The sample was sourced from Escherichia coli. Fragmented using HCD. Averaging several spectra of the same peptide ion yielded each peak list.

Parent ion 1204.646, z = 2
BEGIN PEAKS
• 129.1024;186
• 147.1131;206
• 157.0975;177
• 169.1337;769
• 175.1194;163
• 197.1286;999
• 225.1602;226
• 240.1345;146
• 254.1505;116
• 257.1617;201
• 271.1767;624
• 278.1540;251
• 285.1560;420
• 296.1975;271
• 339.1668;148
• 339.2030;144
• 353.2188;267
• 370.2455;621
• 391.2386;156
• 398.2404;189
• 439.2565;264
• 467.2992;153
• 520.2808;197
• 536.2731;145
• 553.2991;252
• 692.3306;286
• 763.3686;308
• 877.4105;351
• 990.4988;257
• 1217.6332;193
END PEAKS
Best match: VGAGLPVIENLQNLLNAGDELMK [near certain, 99%]
Bond coverage: 12 of 22; Protein: Bifunctional aspartokinase/homoserine dehydrogenase 1 (thrA, P00561); Protein positions: 609-631; Order taken from the database: V1-G2, A3-G4, P6-Q12, N13-L14, G18-D19
Fragment assignments: 129.1024: a2 | 147.1131: y1 | 157.0975: b2 | 257.1617: a4 | 278.1540: y2 | 285.1560: b4 | 339.2030: AGLP internal | 370.2455: a5 | 391.2386: y3 | 398.2404: b5 | 439.2565: PVIE internal | 520.2808: y4 | 553.2991: PVIEN internal | 692.3306: y6 | 763.3686: y7 | 877.4105: y8 | 990.4988: y9 | 1217.6332: y11